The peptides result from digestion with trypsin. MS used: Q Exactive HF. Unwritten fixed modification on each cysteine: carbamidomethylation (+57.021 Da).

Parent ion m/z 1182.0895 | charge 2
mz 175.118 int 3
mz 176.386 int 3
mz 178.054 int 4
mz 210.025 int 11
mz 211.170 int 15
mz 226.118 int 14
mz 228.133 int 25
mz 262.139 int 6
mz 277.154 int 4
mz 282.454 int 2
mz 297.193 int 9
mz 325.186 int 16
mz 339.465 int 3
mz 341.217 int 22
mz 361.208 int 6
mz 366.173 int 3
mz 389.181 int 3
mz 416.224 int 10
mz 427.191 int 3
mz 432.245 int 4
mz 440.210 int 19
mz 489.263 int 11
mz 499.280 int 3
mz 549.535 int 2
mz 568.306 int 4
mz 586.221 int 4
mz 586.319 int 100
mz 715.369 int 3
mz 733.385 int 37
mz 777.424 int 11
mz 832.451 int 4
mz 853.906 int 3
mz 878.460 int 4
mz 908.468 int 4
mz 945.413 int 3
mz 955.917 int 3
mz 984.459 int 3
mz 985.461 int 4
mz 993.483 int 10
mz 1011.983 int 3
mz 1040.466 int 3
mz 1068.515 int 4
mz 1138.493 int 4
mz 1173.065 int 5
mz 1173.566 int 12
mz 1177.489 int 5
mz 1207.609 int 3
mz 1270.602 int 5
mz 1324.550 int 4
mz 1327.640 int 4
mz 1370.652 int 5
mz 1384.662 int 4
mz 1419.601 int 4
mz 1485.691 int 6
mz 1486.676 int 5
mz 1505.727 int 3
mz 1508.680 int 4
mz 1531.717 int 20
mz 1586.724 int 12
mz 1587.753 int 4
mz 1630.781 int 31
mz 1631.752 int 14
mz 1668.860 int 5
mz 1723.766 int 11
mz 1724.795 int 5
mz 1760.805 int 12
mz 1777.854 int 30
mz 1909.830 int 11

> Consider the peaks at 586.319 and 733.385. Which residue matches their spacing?
The spacing comes out at 147.066. That corresponds to phenylalanine (F), residue mass 147.068.

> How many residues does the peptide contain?
Number of residues: 22.

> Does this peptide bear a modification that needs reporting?
No reportable modification.

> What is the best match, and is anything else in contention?
#1 INLIGEHTDYNGGFVFPGAVDK: 99%

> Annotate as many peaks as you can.
y_2 (262.139), y_3 (361.208), y_4 (432.245), y_5 (489.263), y_6 (586.319), y_7 (733.385), y_8 (832.451), y_12 (1207.609), y_13 (1370.652), y_14 (1485.691), y_15 (1586.724), y_19^2 (1011.983), y_20^2 (1068.515), b_2 (228.133), b_3 (341.217), b_7 (777.424), b_8 (878.460), b_9 (993.483), b_11 (1270.602), b_12 (1327.640), b_13 (1384.662), b_14 (1531.717), b_15 (1630.781), b_16 (1777.854), y_6-H2O (568.306), y_7-H2O (715.369), y_16-NH3^2 (853.906), b_16-NH3 (1760.805), prec-H2O^2 (1173.065), prec-NH3^2 (1173.566), PGA internal (226.118), PGAV internal (325.186), PGAVD internal (440.210)

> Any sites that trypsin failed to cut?
No.